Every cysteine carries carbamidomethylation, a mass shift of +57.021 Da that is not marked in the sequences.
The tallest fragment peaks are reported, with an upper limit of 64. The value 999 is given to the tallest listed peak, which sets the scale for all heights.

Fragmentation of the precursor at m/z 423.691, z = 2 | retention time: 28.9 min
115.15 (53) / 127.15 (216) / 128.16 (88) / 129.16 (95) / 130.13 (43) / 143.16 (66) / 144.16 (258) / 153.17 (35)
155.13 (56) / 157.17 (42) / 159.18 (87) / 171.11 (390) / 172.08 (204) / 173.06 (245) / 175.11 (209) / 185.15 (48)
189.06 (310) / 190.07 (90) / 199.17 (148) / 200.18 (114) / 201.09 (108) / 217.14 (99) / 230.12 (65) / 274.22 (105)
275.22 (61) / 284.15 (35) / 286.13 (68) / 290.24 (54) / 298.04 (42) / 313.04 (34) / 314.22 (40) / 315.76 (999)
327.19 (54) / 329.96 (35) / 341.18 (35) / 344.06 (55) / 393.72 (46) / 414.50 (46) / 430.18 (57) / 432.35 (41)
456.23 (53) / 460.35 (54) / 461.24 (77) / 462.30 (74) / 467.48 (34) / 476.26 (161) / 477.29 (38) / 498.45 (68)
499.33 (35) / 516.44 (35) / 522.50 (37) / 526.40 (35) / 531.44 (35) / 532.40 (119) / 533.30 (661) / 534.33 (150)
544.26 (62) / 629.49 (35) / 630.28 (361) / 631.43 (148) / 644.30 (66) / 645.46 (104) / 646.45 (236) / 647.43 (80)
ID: DTPGWDR
Confidence: secure
Calculated mass: 845.3668 Da
Matched intensity: 48%
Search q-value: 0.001
Protein match: L,D-transpeptidase family protein (KEC54_08040, A0A1P8QIM4)
Location: 348-354
Taxon: Methylorubrum extorquens
Precursor neutral mass: 845.367 Da
Order taken from the database: D1-T2
Labelled peaks: y1 = 175.11; y2 = 290.24; y3 = 476.26; y4 = 533.30; y5 = 630.28; y5 2+ = 315.76; b2 = 217.14; b3 = 314.22; y1-H2O = 157.17; b2-H2O = 199.17; a2 = 189.06; a3 = 286.13; a6 = 644.30; imm. W = 159.18; y3 iso1 = 477.29; y4 iso1 = 534.33; y5 iso1 = 631.43

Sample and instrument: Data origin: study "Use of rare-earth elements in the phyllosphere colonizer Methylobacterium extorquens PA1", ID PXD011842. In terms of species, the sample is from Methylorubrum extorquens PA1. Sample details: strain: PA1; material: bacterial cells. Digestion: trypsin. Peptides were fragmented with HCD and the spectra were recorded on Orbitrap Fusion. The fragment scans are low resolution (about ±0.5 m/z).